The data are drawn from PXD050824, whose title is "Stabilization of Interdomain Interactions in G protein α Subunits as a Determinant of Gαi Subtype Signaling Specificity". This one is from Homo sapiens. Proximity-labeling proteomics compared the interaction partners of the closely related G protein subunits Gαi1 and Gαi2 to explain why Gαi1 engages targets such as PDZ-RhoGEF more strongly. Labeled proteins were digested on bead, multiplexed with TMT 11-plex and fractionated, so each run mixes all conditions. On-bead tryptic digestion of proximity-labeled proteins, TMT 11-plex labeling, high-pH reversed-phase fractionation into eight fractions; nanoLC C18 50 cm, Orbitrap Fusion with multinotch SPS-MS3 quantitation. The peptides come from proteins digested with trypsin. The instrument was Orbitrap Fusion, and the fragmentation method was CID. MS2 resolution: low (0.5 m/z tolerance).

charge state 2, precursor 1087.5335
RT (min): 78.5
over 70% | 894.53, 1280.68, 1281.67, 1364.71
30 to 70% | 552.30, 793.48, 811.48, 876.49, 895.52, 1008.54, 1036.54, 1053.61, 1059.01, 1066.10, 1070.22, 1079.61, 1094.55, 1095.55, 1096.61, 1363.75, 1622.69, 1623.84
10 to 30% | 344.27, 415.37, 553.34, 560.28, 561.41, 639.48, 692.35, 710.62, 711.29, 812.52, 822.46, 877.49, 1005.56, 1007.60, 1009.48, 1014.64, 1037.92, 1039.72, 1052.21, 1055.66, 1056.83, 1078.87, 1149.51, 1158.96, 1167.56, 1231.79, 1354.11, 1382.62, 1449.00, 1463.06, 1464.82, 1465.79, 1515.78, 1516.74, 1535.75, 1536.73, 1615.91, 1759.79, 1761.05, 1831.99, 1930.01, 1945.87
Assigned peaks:
560.28 → y6
822.46 → y8
1007.60 → y10
1094.55 → y11
1280.68 → y12
1363.75 → y13
1464.82 → y14
1535.75 → y15
1622.69 → y16
1759.79 → y17
344.27 → b1
415.37 → b2
552.30 → b3
639.48 → b4
710.62 → b5
811.48 → b6
894.53 → b7
1167.56 → b9
1515.78 → b12
692.35 → b5-H2O
793.48 → b6-H2O
876.49 → b7-H2O
1078.87 → precursor-H2O²⁺
553.34 → b3 M+1
812.52 → b6 M+1
895.52 → b7 M+1
1281.67 → y12 M+1
1465.79 → y14 M+1
Match: (+229.16)-NAHSATT(-18.01)WSGQYVGGAEAR
Assignment confidence: 0.80
Competing matches: (+229.16)-NAHSAT(-18.01)TWSGQYVGGAEAR 0.05
The fragments leave the site open.
Taxon: Streptomyces avidinii